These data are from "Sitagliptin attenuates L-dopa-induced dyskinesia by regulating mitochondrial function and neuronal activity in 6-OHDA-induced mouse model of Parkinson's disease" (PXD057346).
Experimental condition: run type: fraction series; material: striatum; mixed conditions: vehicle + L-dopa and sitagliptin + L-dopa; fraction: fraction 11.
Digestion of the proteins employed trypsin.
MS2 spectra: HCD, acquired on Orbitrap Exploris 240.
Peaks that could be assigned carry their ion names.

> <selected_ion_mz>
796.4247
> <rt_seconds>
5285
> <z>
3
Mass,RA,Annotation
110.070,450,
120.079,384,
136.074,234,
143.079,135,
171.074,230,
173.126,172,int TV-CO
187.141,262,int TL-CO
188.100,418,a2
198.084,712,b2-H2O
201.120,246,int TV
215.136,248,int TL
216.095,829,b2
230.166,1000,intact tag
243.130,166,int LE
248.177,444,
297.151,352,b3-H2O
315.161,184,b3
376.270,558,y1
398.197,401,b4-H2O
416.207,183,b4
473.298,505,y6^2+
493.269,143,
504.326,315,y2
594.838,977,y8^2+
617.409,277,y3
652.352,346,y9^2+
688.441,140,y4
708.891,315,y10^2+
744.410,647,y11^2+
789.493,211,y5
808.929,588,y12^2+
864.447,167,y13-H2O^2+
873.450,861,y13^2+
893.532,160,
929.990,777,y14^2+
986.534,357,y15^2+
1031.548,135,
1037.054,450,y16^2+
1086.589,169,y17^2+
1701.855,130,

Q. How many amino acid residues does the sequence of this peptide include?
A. Residue count: 19.

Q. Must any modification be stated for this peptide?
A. Yes, report a TMT 6/10/11-plex tag on K19.

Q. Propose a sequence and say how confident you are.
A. NTVTLLEEALDQDRTALQK[TMT6plex]
Certainty: 0.99
Other candidates: nothing close

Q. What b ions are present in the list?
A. b2, b3 and b4.